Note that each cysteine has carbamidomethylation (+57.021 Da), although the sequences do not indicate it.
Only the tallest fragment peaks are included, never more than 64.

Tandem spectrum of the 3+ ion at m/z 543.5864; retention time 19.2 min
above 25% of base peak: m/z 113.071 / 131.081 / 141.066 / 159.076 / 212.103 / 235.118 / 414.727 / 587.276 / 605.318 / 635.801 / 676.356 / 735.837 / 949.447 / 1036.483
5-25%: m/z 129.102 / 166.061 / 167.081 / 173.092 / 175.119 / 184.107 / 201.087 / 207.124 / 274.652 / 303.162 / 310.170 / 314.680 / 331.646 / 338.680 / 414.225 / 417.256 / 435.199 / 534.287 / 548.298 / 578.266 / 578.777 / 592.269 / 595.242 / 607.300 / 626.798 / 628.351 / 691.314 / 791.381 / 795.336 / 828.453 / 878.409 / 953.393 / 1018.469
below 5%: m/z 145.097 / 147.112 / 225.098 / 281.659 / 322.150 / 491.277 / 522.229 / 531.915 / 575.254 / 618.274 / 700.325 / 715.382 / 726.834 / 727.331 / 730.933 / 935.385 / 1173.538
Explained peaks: 175.119 -> y1 +R | 417.256 -> y2 +K[GG] | 548.298 -> y3 +M | 274.652 -> y3++ | 605.318 -> y4 +G | 303.162 -> y4++ | 676.356 -> y5 +A | 338.680 -> y5++ | 791.381 -> y6 +D | 878.409 -> y7 +S | 949.447 -> y8 +A | 1036.483 -> y9 +S | 1173.538 -> y10 +H | 587.276 -> y10++ | 635.801 -> y11++ +P | 700.325 -> y12++ +E | 735.837 -> y13++ +A | 159.076 -> b2 +GT | 953.393 -> b10 | 1018.469 -> y9-H2O | 578.266 -> y10-H2O++ | 626.798 -> y11-H2O++ | 691.314 -> y12-H2O++ | 726.834 -> y13-H2O++ | 727.331 -> y13-NH3++ | 141.066 -> b2-H2O | 212.103 -> b3-H2O | 575.254 -> b6-H2O | 331.646 -> b7-H2O++ | 935.385 -> b10-H2O | 131.081 -> a2 | 145.097 -> internal TA-CO | 173.092 -> internal TA | 201.087 -> internal AE | 207.124 -> internal PH-CO | 225.098 -> internal HS | 235.118 -> internal PH | 322.150 -> internal PHS | 435.199 -> internal AEPH | 595.242 -> internal PHSASD
Sequence: GTAEPHSASDAGMK[GG]R (0.99)
Modifications: a diglycine remnant of ubiquitin on K14
Chemical formula: C64H105N23O25S
Precursor mass error: +0.1 ppm
Explained intensity: 77%
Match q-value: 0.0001
Protein: Lysophosphatidylserine lipase ABHD12 (Abhd12, Q99LR1)
Position in protein: 46-60
Species: Mus musculus

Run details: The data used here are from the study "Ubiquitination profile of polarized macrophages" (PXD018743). The sample comes from Mus musculus. Proteolysis was carried out with trypsin. Data were collected with HCD fragmentation on Q Exactive.